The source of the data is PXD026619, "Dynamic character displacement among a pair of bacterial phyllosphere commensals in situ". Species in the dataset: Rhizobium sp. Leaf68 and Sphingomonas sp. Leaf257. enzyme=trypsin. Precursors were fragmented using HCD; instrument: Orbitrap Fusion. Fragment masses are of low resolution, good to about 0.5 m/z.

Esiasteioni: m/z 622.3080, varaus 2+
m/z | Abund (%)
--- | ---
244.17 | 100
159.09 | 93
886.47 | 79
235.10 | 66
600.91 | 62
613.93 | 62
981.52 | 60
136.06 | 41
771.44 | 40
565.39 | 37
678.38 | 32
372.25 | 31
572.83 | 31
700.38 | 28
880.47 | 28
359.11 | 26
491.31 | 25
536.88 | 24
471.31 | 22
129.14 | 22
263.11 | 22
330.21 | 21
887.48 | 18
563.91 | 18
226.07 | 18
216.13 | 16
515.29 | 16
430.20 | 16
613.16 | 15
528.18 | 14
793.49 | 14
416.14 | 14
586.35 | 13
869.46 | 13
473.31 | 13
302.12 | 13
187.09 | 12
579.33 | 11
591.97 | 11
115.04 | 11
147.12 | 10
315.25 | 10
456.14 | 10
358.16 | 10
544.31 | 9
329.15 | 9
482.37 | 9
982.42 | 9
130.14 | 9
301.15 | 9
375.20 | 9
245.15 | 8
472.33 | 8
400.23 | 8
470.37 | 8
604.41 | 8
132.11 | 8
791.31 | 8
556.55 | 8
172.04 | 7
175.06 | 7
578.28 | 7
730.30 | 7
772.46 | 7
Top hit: [Carbamyl]-AGWDANDVKPK (85%)
Modified residues: carbamylation on the N-terminus
Formula: C54H82N16O18
Monoisotopic mass: 1242.5993 Da
Mass error: +1.7 ppm
Intensity explained: 46%
Bond coverage: 10 of 10
Stretches of unproven order: none
Matched peaks:
- 115.04: b1
- 129.14: y1-H2O
- 147.12: y1
- 159.09: immonium W
- 172.04: b2
- 226.07: y2-H2O
- 244.17: y2
- 330.21: a3
- 358.16: b3
- 372.25: y3
- 471.31: y4
- 472.33: y4 isotope
- 473.31: b4
- 536.88: y9++
- 544.31: b5
- 565.39: y10++
- 586.35: y5
- 613.16: prec-H2O++
- 700.38: y6
- 771.44: y7
- 772.46: y7 isotope
- 869.46: y8-NH3
- 886.47: y8
- 887.48: y8 isotope